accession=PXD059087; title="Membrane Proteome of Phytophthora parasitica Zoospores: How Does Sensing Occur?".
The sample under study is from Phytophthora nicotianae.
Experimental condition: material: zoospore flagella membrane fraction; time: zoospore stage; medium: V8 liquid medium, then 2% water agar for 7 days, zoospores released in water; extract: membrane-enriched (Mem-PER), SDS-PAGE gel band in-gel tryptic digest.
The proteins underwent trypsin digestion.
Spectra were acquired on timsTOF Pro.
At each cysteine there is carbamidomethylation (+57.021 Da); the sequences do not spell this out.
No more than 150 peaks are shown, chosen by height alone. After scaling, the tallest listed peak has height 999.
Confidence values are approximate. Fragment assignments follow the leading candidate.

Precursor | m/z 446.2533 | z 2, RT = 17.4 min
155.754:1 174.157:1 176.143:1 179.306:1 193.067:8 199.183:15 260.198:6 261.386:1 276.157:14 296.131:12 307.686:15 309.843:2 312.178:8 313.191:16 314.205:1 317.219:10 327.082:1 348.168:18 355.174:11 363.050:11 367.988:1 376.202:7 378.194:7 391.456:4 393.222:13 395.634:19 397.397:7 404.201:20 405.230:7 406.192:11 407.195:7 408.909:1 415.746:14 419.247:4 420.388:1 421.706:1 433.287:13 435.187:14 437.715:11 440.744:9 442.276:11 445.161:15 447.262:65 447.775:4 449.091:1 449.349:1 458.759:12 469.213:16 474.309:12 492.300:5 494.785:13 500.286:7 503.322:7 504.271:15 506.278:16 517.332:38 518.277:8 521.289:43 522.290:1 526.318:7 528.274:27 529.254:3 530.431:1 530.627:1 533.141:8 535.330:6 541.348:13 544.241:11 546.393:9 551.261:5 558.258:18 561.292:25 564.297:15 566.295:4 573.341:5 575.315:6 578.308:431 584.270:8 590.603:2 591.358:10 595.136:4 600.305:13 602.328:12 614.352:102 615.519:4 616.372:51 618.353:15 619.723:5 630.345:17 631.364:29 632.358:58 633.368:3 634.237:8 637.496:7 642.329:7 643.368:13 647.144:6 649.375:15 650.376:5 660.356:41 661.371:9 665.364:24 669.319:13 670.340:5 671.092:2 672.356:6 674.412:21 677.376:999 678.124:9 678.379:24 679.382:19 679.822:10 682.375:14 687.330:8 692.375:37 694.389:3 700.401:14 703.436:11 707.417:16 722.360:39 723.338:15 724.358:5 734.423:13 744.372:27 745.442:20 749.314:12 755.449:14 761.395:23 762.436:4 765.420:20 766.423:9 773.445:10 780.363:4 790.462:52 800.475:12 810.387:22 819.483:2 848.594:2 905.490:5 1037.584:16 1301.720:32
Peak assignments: 393.222 y3 +AFR | 521.289 y4 +Q | 578.308 y5 +G | 677.376 y6 +V | 790.462 y7 +L | 376.202 y3-NH3 | 660.356 y6-NH3 | 522.290 y4 M+1 | 678.379 y6 M+1 | 679.382 y6 M+2
Proposed peptide: TLVGQAFR - 90%
Modified residues: none | Error: -6.0 ppm | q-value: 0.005 | Measured neutral mass: 890.492 Da